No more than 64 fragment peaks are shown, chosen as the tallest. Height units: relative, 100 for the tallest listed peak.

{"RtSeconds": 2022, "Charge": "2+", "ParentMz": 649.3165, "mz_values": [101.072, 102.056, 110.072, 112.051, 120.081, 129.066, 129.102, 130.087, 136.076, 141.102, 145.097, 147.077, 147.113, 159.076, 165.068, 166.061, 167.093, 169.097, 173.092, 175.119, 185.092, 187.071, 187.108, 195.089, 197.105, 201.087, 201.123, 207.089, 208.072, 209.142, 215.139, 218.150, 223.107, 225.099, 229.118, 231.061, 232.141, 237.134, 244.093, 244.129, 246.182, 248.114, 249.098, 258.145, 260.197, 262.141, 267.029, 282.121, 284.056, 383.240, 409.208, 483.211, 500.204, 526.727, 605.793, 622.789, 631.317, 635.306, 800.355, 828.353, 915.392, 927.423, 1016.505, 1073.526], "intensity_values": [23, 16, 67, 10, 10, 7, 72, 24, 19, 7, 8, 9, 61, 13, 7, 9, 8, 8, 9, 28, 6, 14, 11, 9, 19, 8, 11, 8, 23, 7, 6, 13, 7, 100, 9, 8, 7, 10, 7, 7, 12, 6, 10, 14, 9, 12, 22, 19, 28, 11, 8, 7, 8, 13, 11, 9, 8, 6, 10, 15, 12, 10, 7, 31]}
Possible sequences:
  SHGFEVEEHVK	confident
PTMs: none
Formula: C57H84N16O19
Intensity explained: 55%
Precursor neutral mass: 1296.618 Da
Order taken from the database: F4-E8
Annotated peaks:
mz,ion
102.056,Imm-E
110.072,Imm-H
120.081,Imm-F
129.102,y1-H2O
130.087,y1-NH3
147.113,y1
167.093,int HG-CO
195.089,int HG
197.105,a2
201.123,int EV-CO
207.089,b2-H2O
209.142,int HV-CO
225.099,b2
229.118,int EV
237.134,int HV
246.182,y2
282.121,b3
383.240,y3
526.727,b9²⁺
605.793,y10²⁺
915.392,b8
1016.505,y8
1073.526,y9

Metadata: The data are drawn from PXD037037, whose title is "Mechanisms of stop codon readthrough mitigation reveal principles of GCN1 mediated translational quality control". The study's record names Caenorhabditis elegans and Homo sapiens. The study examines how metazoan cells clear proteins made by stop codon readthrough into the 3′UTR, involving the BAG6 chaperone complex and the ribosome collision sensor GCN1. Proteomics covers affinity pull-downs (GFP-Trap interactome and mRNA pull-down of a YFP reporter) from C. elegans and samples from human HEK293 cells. The digestion used trypsin. Instrument = Q Exactive HF; fragmentation = HCD.